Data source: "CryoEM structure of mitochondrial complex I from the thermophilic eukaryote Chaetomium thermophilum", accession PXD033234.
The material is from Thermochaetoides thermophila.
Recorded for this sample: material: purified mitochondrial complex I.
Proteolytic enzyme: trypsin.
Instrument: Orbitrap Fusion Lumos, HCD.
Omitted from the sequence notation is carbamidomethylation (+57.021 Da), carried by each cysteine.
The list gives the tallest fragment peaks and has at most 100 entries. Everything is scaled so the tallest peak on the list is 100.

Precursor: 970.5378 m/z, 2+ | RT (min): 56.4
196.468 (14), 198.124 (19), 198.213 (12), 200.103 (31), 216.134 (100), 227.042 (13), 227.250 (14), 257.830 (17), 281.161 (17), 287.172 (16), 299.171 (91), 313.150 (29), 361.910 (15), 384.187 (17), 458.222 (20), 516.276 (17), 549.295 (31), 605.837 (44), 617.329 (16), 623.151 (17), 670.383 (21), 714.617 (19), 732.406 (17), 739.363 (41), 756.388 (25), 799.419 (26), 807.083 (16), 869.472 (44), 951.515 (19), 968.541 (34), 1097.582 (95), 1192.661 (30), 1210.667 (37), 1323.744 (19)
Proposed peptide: unknown
Measured neutral mass: 1939.061 Da